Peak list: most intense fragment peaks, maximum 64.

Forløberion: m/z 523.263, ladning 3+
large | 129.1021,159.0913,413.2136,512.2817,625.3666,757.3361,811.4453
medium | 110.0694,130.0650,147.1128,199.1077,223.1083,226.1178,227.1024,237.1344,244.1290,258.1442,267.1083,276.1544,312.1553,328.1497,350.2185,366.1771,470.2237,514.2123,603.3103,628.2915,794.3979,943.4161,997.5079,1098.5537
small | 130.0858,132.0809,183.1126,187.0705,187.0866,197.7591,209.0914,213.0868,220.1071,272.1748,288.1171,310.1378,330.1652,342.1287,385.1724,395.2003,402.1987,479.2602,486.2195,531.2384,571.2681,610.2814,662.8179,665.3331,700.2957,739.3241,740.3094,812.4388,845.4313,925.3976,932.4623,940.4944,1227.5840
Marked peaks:
* 147.1128 = y1+ +K
* 276.1544 = y2+ +E
* 413.2136 = y3+ +H
* 512.2817 = y4+ +V
* 625.3666 = y5+ +L
* 811.4453 = y6+ +W
* 940.4944 = y7+ +E
* 997.5079 = y8+ +G
* 1098.5537 = y9+ +T
* 244.1290 = b2+ +KD
* 470.2237 = b4+ +PE
* 571.2681 = b5+ +T
* 628.2915 = b6+ +G
* 757.3361 = b7+ +E
* 943.4161 = b8+ +W
* 129.1021 = y1-H2O+
* 130.0858 = y1-NH3+
* 258.1442 = y2-H2O+
* 395.2003 = y3-H2O+
* 226.1178 = b2-H2O+
* 227.1024 = b2-NH3+
* 610.2814 = b6-H2O+
* 739.3241 = b7-H2O+
* 740.3094 = b7-NH3+
* 925.3976 = b8-H2O+
* 187.0705 = int(GE)
* 213.0868 = int(DP)
* 237.1344 = int(VH)
* 267.1083 = int(HE)
* 288.1171 = int(ETG)
* 310.1378 = int(PET-H2O)
* 328.1497 = int(PET)
* 342.1287 = int(DPE)
* 350.2185 = int(LVH)
* 366.1771 = int(VHE)
* 385.1724 = int(PETG)
* 479.2602 = int(LVHE)
* 514.2123 = int(PETGE)
* 700.2957 = int(PETGEW)
* 110.0694 = immonium H
* 159.0913 = immonium W
Best candidate: KDPETGEWLVHEK - very strong, 99%
Calculated mass: 1566.7678 Da | Cleavages seen: 10 of 12 | Source protein: Tricalbin (SMACR_02980, A0A8S8ZX74) | Protein's organism: Sordaria macrospora | Order taken from the database: K1-D2, P3-E4

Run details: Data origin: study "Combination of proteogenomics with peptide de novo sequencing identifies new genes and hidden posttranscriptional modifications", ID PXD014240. Sampled organism(s): Sordaria macrospora. Experimental condition: strain: R19027 (wild type); genotype: wild type; genome: PRJNA391581; material: mycelium; time: 7 days; medium: BMM liquid medium; method: trypsin digestion, pH 8. Protease for the digest: trypsin.